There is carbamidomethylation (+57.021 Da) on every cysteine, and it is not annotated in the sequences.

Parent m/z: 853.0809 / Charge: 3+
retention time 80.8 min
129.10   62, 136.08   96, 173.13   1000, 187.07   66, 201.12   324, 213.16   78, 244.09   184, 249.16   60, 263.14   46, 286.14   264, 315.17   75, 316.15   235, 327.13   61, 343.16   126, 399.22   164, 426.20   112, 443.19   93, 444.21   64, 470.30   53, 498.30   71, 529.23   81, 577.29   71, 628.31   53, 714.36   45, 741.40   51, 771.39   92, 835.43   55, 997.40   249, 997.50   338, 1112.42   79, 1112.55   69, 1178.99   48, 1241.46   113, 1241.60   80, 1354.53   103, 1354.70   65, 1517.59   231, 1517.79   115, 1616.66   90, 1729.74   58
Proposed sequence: TVDAGVGEVLVYIEDPEGHTEEAK (low)
Observed mass: 2556.221 Da
Explained peaks:
129.10: y1-H2O
136.08: imm Y
173.13: a2
201.12: b2
244.09: internal-DAG
286.14: internal-VDA
316.15: b3
343.16: internal-VDAG
399.22: internal-GEVL
426.20: b5-H2O
444.21: b5
577.29: y5
1112.55: y21-H2O(2+)

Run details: The material is from Homo sapiens. Sample conditions: clinical group: histologically normal; time: adult; material: colon; extract: SDS-PAGE gel protein fractionation; method: gel fractionation, LTQ Orbitrap Elite; fraction: 04. The peptide ions were fragmented by HCD.